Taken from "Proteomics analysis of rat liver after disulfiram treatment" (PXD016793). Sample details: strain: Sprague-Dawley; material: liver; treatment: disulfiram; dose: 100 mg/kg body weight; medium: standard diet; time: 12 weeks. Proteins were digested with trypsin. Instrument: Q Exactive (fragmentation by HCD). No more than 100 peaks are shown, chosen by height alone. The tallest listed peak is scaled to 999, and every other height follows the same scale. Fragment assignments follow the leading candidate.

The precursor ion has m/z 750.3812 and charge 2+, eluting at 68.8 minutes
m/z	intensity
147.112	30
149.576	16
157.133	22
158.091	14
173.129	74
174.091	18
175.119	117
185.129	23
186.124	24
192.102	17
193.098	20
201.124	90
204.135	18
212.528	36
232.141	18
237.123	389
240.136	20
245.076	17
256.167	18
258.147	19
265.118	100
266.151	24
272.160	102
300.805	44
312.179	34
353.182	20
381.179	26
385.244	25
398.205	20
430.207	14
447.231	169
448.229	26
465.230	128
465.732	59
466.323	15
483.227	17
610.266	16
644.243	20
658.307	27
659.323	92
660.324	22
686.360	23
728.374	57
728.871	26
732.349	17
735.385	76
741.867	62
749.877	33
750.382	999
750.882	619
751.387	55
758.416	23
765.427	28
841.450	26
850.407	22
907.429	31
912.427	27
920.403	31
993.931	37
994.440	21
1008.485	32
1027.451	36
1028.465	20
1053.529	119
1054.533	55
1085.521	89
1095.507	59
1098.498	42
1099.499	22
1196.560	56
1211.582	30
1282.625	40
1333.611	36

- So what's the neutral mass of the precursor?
  That works out to 1498.748 Da: (m/z − 1.00728) × 2.

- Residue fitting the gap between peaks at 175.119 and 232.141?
  They sit 57.022 apart, and that matches glycine (G) (residue mass 57.021).

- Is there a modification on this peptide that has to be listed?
  No.

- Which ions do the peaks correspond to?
  y(1) +R: 175.119
y(2) +G: 232.141
y(4) +NT: 447.231
y(9)++: 465.230
b(2) +TV: 201.124
b(3) +A: 272.160
b(4) +L: 385.244
b(9): 841.450
b(11) +PD: 1053.529
y(1)-NH3: 158.091
y(4)-NH3: 430.207
y(9)-NH3: 912.427
y(10)-NH3: 1027.451
y(11)-NH3: 1098.498
y(12)-NH3: 1211.582
y(13)-NH3: 1282.625
a(2): 173.129
prec-NH3++: 741.867
prec++: 750.382
int AL-CO: 157.133
int AL: 185.129
int ALA: 256.167
y(9)++ iso1: 465.732
prec++ iso1: 750.882
prec++ iso2: 751.387
b(11) iso1: 1054.533
y(11)-NH3 iso1: 1099.499

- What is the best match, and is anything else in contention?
  - TVALADGGRPDNTGR [99%]

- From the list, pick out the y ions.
  y1, y2, y4 and y9.

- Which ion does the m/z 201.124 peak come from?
  The signal at m/z 201.124 corresponds to b(2), namely the first 2 residues (TV), charge 1+.

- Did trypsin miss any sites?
  No missed sites.

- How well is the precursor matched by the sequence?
  -0.6 ppm, based on a calculated m/z of 750.3817.